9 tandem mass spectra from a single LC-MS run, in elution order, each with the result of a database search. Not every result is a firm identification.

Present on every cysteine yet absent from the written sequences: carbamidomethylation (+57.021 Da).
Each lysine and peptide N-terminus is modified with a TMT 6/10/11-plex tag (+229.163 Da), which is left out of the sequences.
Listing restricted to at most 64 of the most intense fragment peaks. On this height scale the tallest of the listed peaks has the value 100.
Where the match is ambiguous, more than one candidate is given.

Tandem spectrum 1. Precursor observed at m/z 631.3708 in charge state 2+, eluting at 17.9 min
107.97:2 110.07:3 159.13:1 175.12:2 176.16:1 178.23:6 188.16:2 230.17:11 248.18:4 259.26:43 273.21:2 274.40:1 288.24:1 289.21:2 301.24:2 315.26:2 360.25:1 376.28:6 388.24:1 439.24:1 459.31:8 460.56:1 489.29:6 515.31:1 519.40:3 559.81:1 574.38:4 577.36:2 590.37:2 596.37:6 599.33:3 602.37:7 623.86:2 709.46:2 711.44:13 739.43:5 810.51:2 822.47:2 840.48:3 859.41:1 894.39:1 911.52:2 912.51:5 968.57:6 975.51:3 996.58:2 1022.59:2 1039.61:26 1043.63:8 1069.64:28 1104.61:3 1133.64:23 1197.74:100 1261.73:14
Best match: GTTIHM[+15.9949]K (confidence 90%)
Protein: Uncharacterized protein YqfD (yqfD, P54469)
Peak annotations:
- 376.28: y1
- 388.24: b2
- 489.29: b3
- 602.37: b4
- 739.43: b5
- 459.31: y2-64
- 596.37: y3-64
- 709.46: y4-64
- 810.51: y5-64
- 822.47: b6-64
- 360.25: a2
- 574.38: a4
- 711.44: a5
- 1261.73: parent
- 110.07: immonium H
- 230.17: tag ion

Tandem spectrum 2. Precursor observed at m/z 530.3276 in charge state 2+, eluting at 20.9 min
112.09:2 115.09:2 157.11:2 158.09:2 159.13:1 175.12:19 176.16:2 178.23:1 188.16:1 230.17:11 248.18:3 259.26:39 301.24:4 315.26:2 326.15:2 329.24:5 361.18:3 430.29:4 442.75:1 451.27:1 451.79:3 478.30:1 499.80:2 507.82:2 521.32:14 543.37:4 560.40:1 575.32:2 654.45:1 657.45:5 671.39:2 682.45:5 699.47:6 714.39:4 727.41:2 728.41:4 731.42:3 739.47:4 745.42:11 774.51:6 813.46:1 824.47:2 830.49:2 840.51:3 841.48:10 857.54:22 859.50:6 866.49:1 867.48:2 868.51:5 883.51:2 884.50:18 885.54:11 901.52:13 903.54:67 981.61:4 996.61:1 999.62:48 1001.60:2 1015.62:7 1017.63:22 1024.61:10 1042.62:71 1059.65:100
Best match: VTLRGER (confidence 90%)
Protein: Large ribosomal subunit protein uL5 (rplE, P12877)
Peak annotations:
- 175.12: y1
- 361.18: y3
- 731.42: y6
- 329.24: b1
- 430.29: b2
- 543.37: b3
- 699.47: b4
- 885.54: b6
- 157.11: y1-18
- 158.09: y1-17
- 714.39: y6-17
- 682.45: b4-17
- 739.47: b5-17
- 868.51: b6-17
- 301.24: a1
- 857.54: a6
- 521.32: parent-18^2
- 1059.65: parent
- 112.09: immonium R-17
- 230.17: tag ion

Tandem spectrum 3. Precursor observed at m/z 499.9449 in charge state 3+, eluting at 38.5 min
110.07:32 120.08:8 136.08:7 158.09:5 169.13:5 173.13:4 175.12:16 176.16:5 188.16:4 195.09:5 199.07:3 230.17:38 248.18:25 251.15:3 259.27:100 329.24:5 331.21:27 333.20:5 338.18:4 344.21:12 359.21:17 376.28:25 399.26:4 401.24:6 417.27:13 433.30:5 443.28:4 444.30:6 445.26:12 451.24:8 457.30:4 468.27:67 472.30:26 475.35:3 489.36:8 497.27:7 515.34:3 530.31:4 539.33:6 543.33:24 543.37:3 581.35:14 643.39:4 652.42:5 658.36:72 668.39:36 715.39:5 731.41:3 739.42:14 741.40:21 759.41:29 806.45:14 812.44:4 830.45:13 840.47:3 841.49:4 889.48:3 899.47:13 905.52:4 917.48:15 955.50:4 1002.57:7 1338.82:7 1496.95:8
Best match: ELADTASLHGVR (confidence 99%)
Protein: Bifunctional cytochrome P450/NADPH--P450 reductase 1 (cypD, O08394)
Peak annotations:
- 175.12: y1
- 331.21: y3
- 468.27: y4
- 581.35: y5
- 668.39: y6
- 739.42: y7
- 840.47: y8
- 955.50: y9
- 359.21: b1
- 472.30: b2
- 543.33: b3
- 658.36: b4
- 759.41: b5
- 830.45: b6
- 917.48: b7
- 158.09: y1-17
- 451.24: y4-17
- 741.40: b5-18
- 812.44: b6-18
- 899.47: b7-18
- 444.30: a2
- 515.34: a3
- 731.41: a5
- 889.48: a7
- 195.09: internal-HG
- 251.15: internal-LH
- 338.18: internal-SLH
- 110.07: immonium H
- 230.17: tag ion

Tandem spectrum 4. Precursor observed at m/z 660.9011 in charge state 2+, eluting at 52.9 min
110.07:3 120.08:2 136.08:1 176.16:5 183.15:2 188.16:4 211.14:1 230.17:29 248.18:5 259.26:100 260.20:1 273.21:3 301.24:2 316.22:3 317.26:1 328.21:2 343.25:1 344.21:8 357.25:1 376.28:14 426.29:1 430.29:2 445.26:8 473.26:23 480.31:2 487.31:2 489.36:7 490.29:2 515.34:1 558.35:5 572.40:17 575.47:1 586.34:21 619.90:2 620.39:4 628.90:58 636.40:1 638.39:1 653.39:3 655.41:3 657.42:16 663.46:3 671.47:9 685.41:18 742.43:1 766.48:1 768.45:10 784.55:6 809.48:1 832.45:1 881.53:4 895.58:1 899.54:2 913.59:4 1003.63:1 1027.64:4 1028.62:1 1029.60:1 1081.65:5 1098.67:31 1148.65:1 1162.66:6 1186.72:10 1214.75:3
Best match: NELVM[+15.9949]LK (confidence 99%)
Protein: UPF0750 membrane protein YpjC (ypjC, P42978)
Peak annotations:
- 376.28: y1
- 489.36: y2
- 636.40: y3
- 344.21: b1
- 473.26: b2
- 586.34: b3
- 685.41: b4
- 832.45: b5
- 572.40: y3-64
- 671.47: y4-64
- 784.55: y5-64
- 913.59: y6-64
- 768.45: b5-64
- 881.53: b6-64
- 316.22: a1
- 445.26: a2
- 558.35: a3
- 657.42: a4
- 628.90: parent-64^2
- 230.17: tag ion

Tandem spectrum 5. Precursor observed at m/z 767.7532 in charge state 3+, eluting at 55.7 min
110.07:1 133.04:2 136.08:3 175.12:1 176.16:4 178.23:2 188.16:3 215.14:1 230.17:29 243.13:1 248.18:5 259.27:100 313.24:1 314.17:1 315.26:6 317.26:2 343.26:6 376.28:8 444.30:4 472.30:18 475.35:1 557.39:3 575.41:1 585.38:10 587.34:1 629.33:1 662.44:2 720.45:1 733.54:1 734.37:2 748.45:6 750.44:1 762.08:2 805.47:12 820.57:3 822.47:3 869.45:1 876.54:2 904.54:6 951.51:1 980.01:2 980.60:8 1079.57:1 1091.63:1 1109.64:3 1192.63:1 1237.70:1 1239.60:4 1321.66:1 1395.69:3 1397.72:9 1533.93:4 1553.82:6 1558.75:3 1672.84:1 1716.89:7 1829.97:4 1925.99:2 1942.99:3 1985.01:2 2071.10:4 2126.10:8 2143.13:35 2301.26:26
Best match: LEIYGVCQECSKK (confidence 99%)
Protein: Peroxide operon regulator (perR, P71086)
Peak annotations:
- 376.28: y1
- 733.54: y2
- 820.57: y3
- 980.60: y4
- 1109.64: y5
- 1237.70: y6
- 1397.72: y7
- 1553.82: y9
- 1716.89: y10
- 1829.97: y11
- 980.01: y12^2
- 343.26: b1
- 472.30: b2
- 585.38: b3
- 748.45: b4
- 805.47: b5
- 904.54: b6
- 1192.63: b8
- 1321.66: b9
- 1925.99: b12
- 1091.63: y5-18
- 315.26: a1
- 444.30: a2
- 557.39: a3
- 720.45: a4
- 876.54: a6
- 762.08: parent-17^3
- 2301.26: parent
- 734.37: internal-ECSK
- 133.04: immonium C(cam)
- 136.08: immonium Y
- 230.17: tag ion

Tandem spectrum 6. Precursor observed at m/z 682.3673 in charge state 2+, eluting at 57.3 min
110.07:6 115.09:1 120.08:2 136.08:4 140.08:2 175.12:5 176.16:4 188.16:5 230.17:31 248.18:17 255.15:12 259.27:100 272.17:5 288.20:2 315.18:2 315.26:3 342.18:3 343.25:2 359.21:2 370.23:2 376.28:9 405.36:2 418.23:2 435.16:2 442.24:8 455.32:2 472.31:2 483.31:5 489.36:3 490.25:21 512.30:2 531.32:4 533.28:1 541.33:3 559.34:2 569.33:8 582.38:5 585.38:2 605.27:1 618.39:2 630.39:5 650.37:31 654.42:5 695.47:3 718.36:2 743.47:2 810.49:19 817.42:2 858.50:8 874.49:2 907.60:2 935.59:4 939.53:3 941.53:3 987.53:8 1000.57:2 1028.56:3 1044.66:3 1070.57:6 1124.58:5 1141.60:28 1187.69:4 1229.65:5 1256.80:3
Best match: M[+15.9949]GLVLDMSPR (confidence 90%)
Protein: DNA-directed RNA polymerase subunit beta' (rpoC, P37871)
Peak annotations:
- 175.12: y1
- 272.17: y2
- 359.21: y3
- 490.25: y4
- 605.27: y5
- 718.36: y6
- 817.42: y7
- 987.53: y9
- 874.49: b6
- 255.15: y2-17
- 342.18: y3-17
- 370.23: b2-64
- 483.31: b3-64
- 582.38: b4-64
- 695.47: b5-64
- 810.49: b6-64
- 941.53: b7-64
- 1028.56: b8-64
- 650.37: parent-64^2
- 230.17: tag ion

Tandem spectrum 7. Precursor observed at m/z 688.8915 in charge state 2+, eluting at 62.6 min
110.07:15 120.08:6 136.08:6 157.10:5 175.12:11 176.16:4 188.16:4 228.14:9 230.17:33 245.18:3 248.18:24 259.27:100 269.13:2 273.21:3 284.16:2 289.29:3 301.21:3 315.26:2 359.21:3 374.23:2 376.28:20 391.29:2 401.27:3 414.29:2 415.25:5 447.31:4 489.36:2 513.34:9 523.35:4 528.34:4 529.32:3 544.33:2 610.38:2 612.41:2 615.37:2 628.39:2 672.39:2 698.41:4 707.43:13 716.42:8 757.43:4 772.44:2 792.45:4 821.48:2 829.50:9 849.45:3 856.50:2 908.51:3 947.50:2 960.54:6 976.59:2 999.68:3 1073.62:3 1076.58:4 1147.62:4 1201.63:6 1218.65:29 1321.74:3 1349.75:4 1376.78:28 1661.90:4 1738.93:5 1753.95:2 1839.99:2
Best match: ANLSTLMIER (confidence 90%)
Protein: Thioredoxin reductase (trxB, P80880)
Peak annotations:
- 175.12: y1
- 849.45: y7
- 1076.58: y9
- 301.21: b1
- 415.25: b2
- 528.34: b3
- 615.37: b4
- 716.42: b5
- 829.50: b6
- 960.54: b7
- 1073.62: b8
- 698.41: b5-18
- 273.21: a1
- 1376.78: parent
- 230.17: tag ion

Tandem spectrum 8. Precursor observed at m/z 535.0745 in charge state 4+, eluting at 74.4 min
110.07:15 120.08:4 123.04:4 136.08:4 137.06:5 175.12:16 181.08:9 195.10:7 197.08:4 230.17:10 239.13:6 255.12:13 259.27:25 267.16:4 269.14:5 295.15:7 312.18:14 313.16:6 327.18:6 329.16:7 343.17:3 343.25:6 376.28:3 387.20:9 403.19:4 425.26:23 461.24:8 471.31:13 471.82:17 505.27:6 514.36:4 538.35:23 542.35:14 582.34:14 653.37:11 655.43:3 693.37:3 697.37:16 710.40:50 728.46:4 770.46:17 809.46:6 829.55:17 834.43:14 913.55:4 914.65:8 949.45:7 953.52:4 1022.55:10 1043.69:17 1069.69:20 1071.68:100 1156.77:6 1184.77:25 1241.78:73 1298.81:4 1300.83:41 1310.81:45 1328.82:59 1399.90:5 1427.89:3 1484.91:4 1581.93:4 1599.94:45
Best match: IEKLELGSVGDIIHR (confidence 99%)
Protein: ATP-dependent 6-phosphofructokinase (pfkA, O34529)
Peak annotations:
- 175.12: y1
- 312.18: y2
- 425.26: y3
- 538.35: y4
- 653.37: y5
- 710.40: y6
- 809.46: y7
- 953.52: y9
- 343.25: b1
- 829.55: b3
- 471.82: b4^2
- 1071.68: b5
- 1184.77: b6
- 1241.78: b7
- 1328.82: b8
- 1427.89: b9
- 1484.91: b10
- 1599.94: b11
- 913.55: b13^2
- 295.15: y2-17
- 693.37: y6-17
- 1310.81: b8-18
- 1581.93: b11-18
- 1043.69: a5
- 1156.77: a6
- 1300.83: a8
- 1399.90: a9
- 110.07: immonium H
- 230.17: tag ion
Likely also present: IQAIDHDFFLR, charge 3, m/z 535.30; its peaks: b2 471.31, b3 542.35, y4 582.34, b4 655.43, y5 697.37, b5 770.46, y6 834.43, y7 949.45, b7 1022.55

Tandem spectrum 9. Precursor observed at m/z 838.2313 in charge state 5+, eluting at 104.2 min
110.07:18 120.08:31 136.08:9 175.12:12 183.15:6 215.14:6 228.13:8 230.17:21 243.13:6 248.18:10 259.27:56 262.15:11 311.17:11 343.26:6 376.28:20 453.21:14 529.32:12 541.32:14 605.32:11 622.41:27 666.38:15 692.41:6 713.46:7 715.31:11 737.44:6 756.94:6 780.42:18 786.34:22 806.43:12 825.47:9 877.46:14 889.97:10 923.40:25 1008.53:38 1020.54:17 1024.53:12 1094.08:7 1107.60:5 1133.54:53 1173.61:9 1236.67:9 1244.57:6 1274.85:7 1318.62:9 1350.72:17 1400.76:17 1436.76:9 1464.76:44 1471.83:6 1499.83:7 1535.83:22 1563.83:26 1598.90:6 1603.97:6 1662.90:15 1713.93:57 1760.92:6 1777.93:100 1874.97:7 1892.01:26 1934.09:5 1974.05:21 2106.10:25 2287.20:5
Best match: LM[+15.9949]NAGIRPHNNVVDITNFVLLEYGQPLHAFDYDR (confidence 60%)
Peak annotations:
- 175.12: y1
- 453.21: y3
- 715.31: y5
- 786.34: y6
- 923.40: y7
- 1133.54: y9
- 1318.62: y11
- 343.26: b1
- 1244.57: y10-17
- 1974.05: b16-17
- 110.07: immonium H
- 120.08: immonium F
- 136.08: immonium Y
- 230.17: tag ion

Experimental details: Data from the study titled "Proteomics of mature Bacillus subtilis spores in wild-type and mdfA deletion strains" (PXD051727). The sample under study is from Bacillus subtilis PY79. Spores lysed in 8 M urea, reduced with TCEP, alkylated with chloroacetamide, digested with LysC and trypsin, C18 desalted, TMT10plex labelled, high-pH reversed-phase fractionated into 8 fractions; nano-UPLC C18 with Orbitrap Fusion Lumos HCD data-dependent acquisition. Recorded for this sample: strain: PY79; material: mature spores; extract: high pH reversed-phase peptide fraction; fraction: 5. Peptides were generated by digestion with trypsin.